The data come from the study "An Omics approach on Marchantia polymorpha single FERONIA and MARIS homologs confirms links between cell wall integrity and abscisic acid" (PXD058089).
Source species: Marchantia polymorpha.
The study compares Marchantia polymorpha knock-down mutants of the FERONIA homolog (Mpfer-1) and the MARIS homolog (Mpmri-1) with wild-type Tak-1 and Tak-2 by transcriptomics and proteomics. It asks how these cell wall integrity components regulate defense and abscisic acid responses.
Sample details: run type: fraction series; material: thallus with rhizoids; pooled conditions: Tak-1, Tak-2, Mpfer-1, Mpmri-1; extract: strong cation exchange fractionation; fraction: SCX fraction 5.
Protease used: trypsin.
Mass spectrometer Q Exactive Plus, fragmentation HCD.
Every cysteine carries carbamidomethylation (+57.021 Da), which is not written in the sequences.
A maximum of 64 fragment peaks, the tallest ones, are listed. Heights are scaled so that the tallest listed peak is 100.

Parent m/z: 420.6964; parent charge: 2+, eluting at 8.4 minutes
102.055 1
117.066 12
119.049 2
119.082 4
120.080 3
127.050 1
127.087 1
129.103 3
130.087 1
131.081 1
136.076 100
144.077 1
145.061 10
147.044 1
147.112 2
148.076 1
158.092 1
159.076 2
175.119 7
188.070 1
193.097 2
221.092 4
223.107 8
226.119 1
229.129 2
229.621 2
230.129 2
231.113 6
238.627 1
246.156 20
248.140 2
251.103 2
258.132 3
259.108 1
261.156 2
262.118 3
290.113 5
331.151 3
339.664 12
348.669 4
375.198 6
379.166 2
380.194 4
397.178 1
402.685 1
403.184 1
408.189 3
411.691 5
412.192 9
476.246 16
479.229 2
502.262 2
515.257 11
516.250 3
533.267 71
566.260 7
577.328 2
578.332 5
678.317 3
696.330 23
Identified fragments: y1 = 175.12 | y2 = 246.16 | y3 = 375.20 | y4 = 476.25 | y4 2+ = 238.63 | y5 = 533.27 | y6 = 696.33 | y6 2+ = 348.67 | b2 = 145.06 | y1-NH3 = 158.09 | y2-NH3 = 229.13 | y4-H2O 2+ = 229.62 | y5-H2O = 515.26 | y5-H2O 2+ = 258.13 | y6-H2O = 678.32 | y6-H2O 2+ = 339.66 | b2-H2O = 127.05 | b3-H2O = 290.11 | a2 = 117.07 | parent-H2O 2+ = 411.69 | internal-GT-CO = 131.08 | internal-GT = 159.08 | internal-YG-CO = 193.10 | internal-YG = 221.09 | internal-SY-CO = 223.11 | internal-SY = 251.10 | imm(E) = 102.06 | imm(Y) = 136.08
Candidate: GSYGTEAR, 99%
Modified residues: none; Mass error: +1.1 ppm; Intensity explained: 80%; Precursor neutral mass: 839.378 Da; Residues the ladder does not order: G1-S2